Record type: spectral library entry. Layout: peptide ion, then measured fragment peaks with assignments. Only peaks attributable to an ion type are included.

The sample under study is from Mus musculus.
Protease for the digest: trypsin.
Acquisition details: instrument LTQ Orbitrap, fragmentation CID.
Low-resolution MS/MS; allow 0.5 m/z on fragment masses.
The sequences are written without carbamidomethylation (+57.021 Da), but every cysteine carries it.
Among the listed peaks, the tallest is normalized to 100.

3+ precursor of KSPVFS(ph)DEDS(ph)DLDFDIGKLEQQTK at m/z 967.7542
{522.99, 2} (y9++)
{654.12, 4} (y11++)
{768.25, 3} (y13++)
{860.17, 2} (y15-H3PO4++)
{896.38, 6} (y22+++)
{929.42, 27} (b15++)
{935.41, 100} (prec-H3PO4+++)
{1123.03, 3} (y19-H3PO4++)
{1172.14, 2} (y19++)
{1196.85, 3} (y20-H3PO4++)
{1245.65, 2} (y20++)
{1294.68, 2} (y22-H3PO4++)
{1343.77, 5} (y22++)
Probability: 0.95